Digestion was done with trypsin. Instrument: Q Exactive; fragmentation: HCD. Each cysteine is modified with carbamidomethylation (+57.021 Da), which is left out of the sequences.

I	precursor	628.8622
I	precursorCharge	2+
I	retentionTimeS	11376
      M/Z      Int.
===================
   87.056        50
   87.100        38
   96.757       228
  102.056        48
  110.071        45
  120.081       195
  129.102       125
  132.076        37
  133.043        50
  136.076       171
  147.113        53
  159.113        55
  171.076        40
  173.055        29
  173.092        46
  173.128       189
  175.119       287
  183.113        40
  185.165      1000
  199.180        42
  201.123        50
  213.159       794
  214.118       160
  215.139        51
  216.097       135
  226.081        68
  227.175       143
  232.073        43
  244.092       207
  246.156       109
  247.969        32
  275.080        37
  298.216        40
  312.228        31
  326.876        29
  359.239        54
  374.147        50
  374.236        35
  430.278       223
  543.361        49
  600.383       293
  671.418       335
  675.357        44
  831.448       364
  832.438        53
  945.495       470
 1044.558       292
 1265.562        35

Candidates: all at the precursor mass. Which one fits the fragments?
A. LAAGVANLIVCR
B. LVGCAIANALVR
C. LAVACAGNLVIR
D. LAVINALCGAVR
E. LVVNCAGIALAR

E
Matched b and y ions by option: 1 for A, 3 for B, 2 for C, 2 for D and 12 for E.

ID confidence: 99%
Annotated peaks: 175.119 = y1; 246.156 = y2; 359.239 = y3; 430.278 = y4; 543.361 = y5; 600.383 = y6; 671.418 = y7; 831.448 = y8; 945.495 = y9; 1044.558 = y10; 213.159 = b2; 312.228 = b3; 185.165 = a2; 214.118 = internal VN; 232.073 = internal CA; 275.080 = internal NC; 374.147 = internal VNC; 87.056 = imm N; 133.043 = imm C(cam)